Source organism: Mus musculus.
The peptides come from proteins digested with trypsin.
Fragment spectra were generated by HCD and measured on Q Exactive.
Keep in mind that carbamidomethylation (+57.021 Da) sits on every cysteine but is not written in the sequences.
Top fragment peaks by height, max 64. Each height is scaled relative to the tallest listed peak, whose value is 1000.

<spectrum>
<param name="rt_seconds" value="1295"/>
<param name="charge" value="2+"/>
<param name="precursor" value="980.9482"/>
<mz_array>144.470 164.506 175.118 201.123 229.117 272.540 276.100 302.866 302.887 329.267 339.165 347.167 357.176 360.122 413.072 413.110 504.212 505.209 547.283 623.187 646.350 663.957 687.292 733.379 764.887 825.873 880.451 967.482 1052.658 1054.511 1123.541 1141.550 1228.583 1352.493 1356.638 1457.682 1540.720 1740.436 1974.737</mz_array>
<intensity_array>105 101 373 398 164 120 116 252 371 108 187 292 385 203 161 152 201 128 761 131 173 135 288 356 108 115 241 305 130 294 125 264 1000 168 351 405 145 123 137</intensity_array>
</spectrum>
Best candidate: DIQM(ox)TQSSSSFSVSLGDR
Estimated probability: 0.99
Elemental formula: C79H129N23O33S
Mass error: -1.3 ppm
Share of listed intensity explained: 70%
Cleavages seen: 14 of 17
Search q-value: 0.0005
Order not shown by the fragments: D1-I2, S14-L15, G16-D17
Marked peaks:
ion	m/z
y1	175.118
y3	347.167
y5	547.283
y6	646.350
y7	733.379
y8	880.451
y9	967.482
y10	1054.511
y11	1141.550
y12	1228.583
y13	1356.638
y14	1457.682
b2	229.117
b3	357.176
b4	504.212
y11-H2O	1123.541
y15-CH4SO	1540.720
b3-H2O	339.165
a2	201.123
int. QM(ox)	276.100
int. QM(ox)TQ	505.209